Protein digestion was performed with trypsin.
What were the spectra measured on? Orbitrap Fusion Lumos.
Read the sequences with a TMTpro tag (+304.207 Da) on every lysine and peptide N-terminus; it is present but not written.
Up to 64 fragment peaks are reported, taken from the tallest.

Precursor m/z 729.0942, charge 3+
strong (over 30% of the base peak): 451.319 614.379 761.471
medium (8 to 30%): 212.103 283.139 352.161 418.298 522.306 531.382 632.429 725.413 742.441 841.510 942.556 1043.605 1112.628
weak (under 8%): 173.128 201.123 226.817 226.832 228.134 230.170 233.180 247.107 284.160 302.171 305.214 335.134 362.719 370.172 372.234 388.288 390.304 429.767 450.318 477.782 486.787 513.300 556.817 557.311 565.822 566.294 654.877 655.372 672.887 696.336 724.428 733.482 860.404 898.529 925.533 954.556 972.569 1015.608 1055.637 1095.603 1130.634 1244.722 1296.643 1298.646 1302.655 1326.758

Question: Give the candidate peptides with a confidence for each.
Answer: {"ILTEPNASITVQYK": "almost certain"}

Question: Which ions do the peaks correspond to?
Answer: internal SI-CO at 173.13, internal SI at 201.12, internal PN at 212.10, internal VQ at 228.13, internal PNA at 283.14, internal SIT-H2O at 284.16, internal SIT at 302.17, cleaved tag at 305.21, internal PNAS at 370.17, a(1) at 390.30, b(1) at 418.30, y(1) at 451.32, b(2) at 531.38, y(2) at 614.38, b(3) at 632.43, y(9)-H2O++ at 655.37, y(3)-H2O at 724.43, y(3)-NH3 at 725.41, y(3) at 742.44, b(4) at 761.47, y(4) at 841.51, y(5)-NH3 at 925.53, y(5) at 942.56, b(6)-H2O at 954.56, b(6) at 972.57, a(7) at 1015.61, b(7) at 1043.61, y(6) at 1055.64, b(8)-H2O at 1112.63, b(8) at 1130.63, b(10)-H2O at 1326.76

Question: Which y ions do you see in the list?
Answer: y1, y2, y3, y4, y5 and y6.